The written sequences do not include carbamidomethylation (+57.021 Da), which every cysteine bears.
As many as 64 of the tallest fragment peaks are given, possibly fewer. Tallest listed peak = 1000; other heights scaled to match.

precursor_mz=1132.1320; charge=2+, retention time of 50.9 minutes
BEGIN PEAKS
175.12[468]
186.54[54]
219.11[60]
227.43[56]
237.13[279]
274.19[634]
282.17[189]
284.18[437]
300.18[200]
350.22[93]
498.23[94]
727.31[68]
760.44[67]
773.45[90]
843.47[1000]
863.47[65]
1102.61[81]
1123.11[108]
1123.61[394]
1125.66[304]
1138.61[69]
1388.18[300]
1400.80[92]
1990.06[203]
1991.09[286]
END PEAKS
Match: VHLLDREQFPVGVSLVAEVR (90%)
Modifications: none
Molecular formula: C102H167N29O29
Calculated monoisotopic mass: 2262.2485 Da
Precursor mass error: +0.4 ppm
Matched intensity: 67%
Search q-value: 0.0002
Source protein: OmpA domain protein (MXAN_2090, Q1DAK4)
Residues: 157-176
Taxon: Myxococcus xanthus
Neutral mass: 2262.249 Da
Order not shown by the fragments: V1-H2, L4-D5, R6-E7, Q8-F9, P10-V13, S14-E18
Ions assigned: 175.12 = y1 | 274.19 = y2 | 773.45 = y7 | 1125.66 = y11 | 1400.80 = y13 | 843.47 = y15^2+ | 237.13 = b2 | 350.22 = b3 | 863.47 = b7 | 1138.61 = b9 | 1990.06 = b18 | 1123.11 = precursor-18^2+ | 1123.61 = precursor-17^2+

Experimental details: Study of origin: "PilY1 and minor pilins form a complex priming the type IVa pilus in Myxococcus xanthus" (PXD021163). The origin of the sample is Myxococcus xanthus DK 1622. Sample details: strain: DK1622 derivative. Protein digestion was performed with trypsin. Recorded on Q Exactive.